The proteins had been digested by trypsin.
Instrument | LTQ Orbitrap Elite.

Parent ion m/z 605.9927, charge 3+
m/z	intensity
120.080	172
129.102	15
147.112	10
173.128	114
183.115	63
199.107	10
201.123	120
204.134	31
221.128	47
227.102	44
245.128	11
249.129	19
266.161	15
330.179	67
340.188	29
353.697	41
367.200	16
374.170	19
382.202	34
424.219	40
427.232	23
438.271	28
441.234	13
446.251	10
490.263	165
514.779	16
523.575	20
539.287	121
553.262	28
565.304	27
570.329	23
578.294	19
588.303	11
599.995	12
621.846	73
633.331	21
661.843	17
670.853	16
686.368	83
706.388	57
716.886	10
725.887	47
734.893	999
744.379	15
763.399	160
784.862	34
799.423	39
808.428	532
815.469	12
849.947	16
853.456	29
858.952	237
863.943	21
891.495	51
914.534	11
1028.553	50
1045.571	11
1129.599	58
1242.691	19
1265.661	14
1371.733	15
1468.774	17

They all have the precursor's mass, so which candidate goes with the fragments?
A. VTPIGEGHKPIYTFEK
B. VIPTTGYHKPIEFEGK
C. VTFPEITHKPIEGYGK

(C)
Matched b and y ions per candidate: 4 for A, 3 for B and 22 for C.

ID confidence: 99%
Fragment assignments: 120.080 = immonium F; 129.102 = y1-H2O; 147.112 = y1; 173.128 = a2; 183.115 = b2-H2O; 199.107 = PE-CO internal; 201.123 = b2; 204.134 = y2; 227.102 = PE internal; 245.128 = FP internal; 266.161 = HK internal; 330.179 = b3-H2O; 340.188 = PEI internal; 367.200 = y3; 374.170 = FPE internal; 382.202 = y7(2+); 424.219 = y4; 427.232 = b4-H2O; 441.234 = PEIT internal; 446.251 = y8(2+); 490.263 = y13(3+); 514.779 = y9(2+); 539.287 = y14(3+); 553.262 = y5; 565.304 = y10(2+); 578.294 = PEITH internal; 599.995 = prec-H2O(3+); 621.846 = y11(2+); 686.368 = y12(2+); 706.388 = PEITHK internal; 725.887 = y13-H2O(2+); 734.893 = y13(2+); 763.399 = y7; 799.423 = y14-H2O(2+); 808.428 = y14(2+); 849.947 = y15-H2O(2+); 858.952 = y15(2+); 891.495 = y8; 1028.553 = y9; 1129.599 = y10; 1242.691 = y11; 1371.733 = y12; 1468.774 = y13